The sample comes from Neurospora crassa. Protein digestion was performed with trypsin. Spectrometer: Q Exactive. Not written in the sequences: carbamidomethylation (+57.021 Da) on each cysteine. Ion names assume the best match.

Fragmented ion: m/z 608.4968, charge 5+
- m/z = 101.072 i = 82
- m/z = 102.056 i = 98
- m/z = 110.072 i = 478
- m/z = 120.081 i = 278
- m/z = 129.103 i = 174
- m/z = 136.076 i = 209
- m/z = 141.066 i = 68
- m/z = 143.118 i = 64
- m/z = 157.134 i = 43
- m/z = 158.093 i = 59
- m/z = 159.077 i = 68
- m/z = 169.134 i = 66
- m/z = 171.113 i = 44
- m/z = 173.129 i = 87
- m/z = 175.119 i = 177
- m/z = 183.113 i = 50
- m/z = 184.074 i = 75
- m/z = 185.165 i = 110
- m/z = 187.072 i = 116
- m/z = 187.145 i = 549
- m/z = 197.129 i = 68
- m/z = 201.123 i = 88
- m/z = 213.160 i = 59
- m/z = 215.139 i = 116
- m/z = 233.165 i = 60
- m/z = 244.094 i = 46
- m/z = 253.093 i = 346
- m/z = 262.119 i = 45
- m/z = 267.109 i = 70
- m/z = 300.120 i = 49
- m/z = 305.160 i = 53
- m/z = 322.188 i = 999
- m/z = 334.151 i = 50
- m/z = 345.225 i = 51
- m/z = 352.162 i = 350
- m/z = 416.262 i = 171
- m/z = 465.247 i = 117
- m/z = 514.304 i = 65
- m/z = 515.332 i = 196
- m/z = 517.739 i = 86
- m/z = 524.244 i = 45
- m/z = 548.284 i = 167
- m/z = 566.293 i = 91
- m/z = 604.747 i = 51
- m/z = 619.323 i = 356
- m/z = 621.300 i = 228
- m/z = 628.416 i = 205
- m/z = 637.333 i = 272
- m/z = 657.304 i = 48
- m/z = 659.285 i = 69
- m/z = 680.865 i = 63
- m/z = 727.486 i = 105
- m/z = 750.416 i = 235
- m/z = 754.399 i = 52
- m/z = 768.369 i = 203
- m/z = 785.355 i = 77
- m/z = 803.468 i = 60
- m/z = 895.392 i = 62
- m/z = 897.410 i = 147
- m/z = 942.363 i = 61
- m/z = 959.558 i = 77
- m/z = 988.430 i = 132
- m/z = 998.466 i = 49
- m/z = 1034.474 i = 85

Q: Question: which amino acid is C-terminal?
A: The residue is arginine (R).

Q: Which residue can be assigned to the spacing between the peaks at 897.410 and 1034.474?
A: Taking the difference yields 137.064, in agreement with histidine (H), residue mass 137.059.

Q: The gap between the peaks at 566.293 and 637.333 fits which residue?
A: It works out to 71.040, which fits alanine (A) (residue mass 71.037).

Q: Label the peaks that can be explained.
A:
m/z 175.119: y1 +R
m/z 322.188: y2 +F
m/z 524.244: y4 +SD
m/z 621.300: y5 +P
m/z 768.369: y6 +F
m/z 897.410: y7 +E
m/z 1034.474: y8 +H
m/z 517.739: y8++
m/z 785.355: y12++
m/z 895.392: y14++ +GY
m/z 988.430: y16++ +GE
m/z 659.285: y16+++
m/z 253.093: b2 +DH
m/z 352.162: b3 +V
m/z 465.247: b4 +I
m/z 566.293: b5 +T
m/z 637.333: b6 +A
m/z 750.416: b7 +L
m/z 158.093: y1-NH3
m/z 305.160: y2-NH3
m/z 334.151: b3-H2O
m/z 548.284: b5-H2O
m/z 619.323: b6-H2O
m/z 143.118: internal LG-CO
m/z 159.077: internal GE-CO
m/z 171.113: internal LG
m/z 173.129: internal VT-CO
m/z 183.113: internal VT-H2O
m/z 185.165: internal VI-CO
m/z 187.072: internal GE
m/z 187.145: internal IT-CO
m/z 197.129: internal IT-H2O
m/z 201.123: internal VT
m/z 213.160: internal VI
m/z 215.139: internal IT
m/z 244.094: internal GEG
m/z 262.119: internal NF
m/z 267.109: internal HE
m/z 300.120: internal PSD
m/z 102.056: imm. E
m/z 110.072: imm. H
m/z 120.081: imm. F
m/z 136.076: imm. Y

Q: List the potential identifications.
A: DHVITALVTLGEGYHNFHHEFPSDFR
Posterior probability: 99%
Runners-up: nothing close

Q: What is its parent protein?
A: Acyl-CoA desaturase (NCU05259, Q7S8C6), residues 262 to 287.

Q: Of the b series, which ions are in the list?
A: b2, b3, b4, b5, b6 and b7.

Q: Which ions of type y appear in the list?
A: y1, y2, y4, y5, y6, y7, y8, y12, y14 and y16.